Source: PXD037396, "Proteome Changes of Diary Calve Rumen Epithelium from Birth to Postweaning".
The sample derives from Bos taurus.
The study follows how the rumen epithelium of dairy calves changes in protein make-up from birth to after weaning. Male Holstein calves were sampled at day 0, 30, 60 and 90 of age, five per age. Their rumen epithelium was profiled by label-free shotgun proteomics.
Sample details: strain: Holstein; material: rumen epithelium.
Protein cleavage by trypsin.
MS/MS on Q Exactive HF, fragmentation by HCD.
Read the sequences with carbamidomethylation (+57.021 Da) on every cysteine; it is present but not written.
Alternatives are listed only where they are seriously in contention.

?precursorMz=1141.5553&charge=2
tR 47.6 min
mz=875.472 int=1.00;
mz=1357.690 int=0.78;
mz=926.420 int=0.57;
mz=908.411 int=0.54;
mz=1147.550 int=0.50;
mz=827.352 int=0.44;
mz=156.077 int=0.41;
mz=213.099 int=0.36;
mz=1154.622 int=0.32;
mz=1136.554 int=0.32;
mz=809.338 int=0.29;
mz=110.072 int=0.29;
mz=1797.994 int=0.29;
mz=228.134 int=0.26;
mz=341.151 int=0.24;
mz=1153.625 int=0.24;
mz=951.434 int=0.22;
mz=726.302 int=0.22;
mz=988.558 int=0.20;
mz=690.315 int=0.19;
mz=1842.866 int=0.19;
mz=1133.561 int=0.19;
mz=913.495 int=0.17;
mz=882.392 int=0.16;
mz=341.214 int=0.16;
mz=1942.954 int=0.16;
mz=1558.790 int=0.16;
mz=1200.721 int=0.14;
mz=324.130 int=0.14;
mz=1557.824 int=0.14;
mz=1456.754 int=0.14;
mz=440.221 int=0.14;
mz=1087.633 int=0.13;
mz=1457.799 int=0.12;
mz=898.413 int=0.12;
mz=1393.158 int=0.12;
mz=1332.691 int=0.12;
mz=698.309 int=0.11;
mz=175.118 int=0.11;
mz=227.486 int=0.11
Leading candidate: none found